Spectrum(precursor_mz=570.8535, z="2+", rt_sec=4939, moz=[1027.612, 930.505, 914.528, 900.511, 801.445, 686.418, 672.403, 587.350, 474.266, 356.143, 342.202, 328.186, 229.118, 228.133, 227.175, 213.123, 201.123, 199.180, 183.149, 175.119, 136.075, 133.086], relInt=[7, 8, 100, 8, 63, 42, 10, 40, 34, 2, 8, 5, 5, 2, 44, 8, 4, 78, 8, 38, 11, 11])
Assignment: LLLDVIGIER
Confidence in the match: 50%
Other candidates: LLLDVIGLER, 50%
The sequence fits with Ile and with Leu.
Peak identities (first sequence): {"175.12": "y1", "474.27": "y4", "587.35": "y5", "686.42": "y6", "801.45": "y7", "914.53": "y8", "1027.61": "y9", "227.18": "b2", "199.18": "a2", "201.12": "internal LD-CO", "229.12": "internal LD", "328.19": "internal LDV", "342.20": "internal LLD"}

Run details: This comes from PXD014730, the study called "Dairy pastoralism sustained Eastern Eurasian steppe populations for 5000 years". Ancient dental calculus from individuals at archaeological sites in the Eastern Eurasian steppe was analysed by shotgun proteomics to detect dietary milk proteins. The aim was to date the onset of ruminant and horse dairying across about 5000 years. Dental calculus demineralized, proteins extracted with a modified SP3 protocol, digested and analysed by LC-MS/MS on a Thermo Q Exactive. Recorded for this sample: organism: Homo sapiens (ancient); material: dental calculus; extract: demineralized, SP3 protein extraction. The protein sample was treated with trypsin for digestion. Instrument used: Q Exactive.